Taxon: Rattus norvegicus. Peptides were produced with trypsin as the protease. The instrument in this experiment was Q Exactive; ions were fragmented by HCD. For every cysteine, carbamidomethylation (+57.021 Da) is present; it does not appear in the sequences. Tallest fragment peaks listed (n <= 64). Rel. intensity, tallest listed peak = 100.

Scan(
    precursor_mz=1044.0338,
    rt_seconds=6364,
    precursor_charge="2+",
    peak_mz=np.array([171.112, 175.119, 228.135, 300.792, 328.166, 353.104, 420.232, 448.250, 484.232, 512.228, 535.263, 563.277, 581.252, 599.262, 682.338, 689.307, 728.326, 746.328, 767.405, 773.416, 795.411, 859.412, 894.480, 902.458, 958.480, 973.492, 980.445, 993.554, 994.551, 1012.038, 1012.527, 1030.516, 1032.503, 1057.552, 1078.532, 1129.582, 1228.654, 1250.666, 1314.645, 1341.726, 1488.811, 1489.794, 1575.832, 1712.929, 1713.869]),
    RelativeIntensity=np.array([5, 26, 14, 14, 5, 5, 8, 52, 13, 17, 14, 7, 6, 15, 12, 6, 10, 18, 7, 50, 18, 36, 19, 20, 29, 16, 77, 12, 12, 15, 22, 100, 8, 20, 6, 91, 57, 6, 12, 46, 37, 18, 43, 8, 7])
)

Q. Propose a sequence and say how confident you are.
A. AVGM[+15.9949]HSFLVVGAEPLDSSVR
Assignment confidence: 99%

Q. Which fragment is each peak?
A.
mz,ion
1030.52,y10
1129.58,y11
1228.65,y12
448.25,y4
773.42,y7
1341.73,y13
1575.83,y15
1488.81,y14
859.41,b8
958.48,b9
175.12,y1
1057.55,b10
902.46,y8
894.48,b9-CH4SO
746.33,b7
795.41,b8-CH4SO
512.23,b5
973.49,y9
599.26,b6
1012.04,precursor-CH4SO++
535.26,b6-CH4SO
228.14,b3
484.23,a5
1314.65,b13
993.55,b10-CH4SO
994.55,b10-CH4SO iso1
728.33,b7-H2O
563.28,y5
581.25,b6-H2O
171.11,b2

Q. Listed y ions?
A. y1, y4, y5, y7, y8, y9, y10, y11, y12, y13, y14 and y15.

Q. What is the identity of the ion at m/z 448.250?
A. The ion y4 gives the peak at m/z 448.250; it corresponds to the last 4 residues (SSVR), charge 1+.

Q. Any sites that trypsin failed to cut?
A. There are none.

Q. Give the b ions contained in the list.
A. b2, b3, b5, b6, b7, b8, b9, b10 and b13.